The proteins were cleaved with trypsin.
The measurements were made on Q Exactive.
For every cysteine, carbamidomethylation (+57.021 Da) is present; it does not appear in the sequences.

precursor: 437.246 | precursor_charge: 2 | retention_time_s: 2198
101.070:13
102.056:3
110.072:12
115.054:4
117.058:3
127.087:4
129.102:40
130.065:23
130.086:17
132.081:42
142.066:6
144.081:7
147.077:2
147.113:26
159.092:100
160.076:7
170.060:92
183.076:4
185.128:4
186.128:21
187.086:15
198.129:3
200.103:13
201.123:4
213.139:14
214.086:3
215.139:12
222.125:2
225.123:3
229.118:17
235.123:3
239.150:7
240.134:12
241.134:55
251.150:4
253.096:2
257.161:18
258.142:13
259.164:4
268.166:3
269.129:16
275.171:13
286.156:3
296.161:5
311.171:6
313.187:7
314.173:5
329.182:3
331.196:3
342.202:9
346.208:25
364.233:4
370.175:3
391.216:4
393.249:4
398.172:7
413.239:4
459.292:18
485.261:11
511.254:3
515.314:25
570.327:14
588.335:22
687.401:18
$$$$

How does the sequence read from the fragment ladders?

Given a precursor m/z of 437.246 and a charge of 2+, the neutral mass equals 872.477 Da.

Stepping through the y ions from the C-terminus, beginning from water plus a proton (19.018):
y1 147.113: +128.095 = K
y2 275.171: +128.058 = Q
y3 346.208: +71.037 = A
y4 459.292: +113.084 = L/I
y5 588.335: +129.043 = E
y6 687.401: +99.066 = V
Last y -> MH+ (whole peptide): 186.08 = W

The matching sequence is WVELAQK, which has a calculated mass of 872.476 Da. Note that the steps do not separate L from I.

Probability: 0.99
Peak assignments: imm(Q) (101.070), imm(E) (102.056), y1-18 (129.102), y1-17 (130.086), y1 (147.113), imm(W) (159.092), y2-18 (257.161), y2-17 (258.142), y2 (275.171), b2 (286.156), int(ELA-18) (296.161), int(LAQ) (313.187), int(ELA) (314.173), y3-17 (329.182), int(VEL) (342.202), y3 (346.208), int(VELA) (413.239), y4 (459.292), y5-18 (570.327), y5 (588.335), y6 (687.401)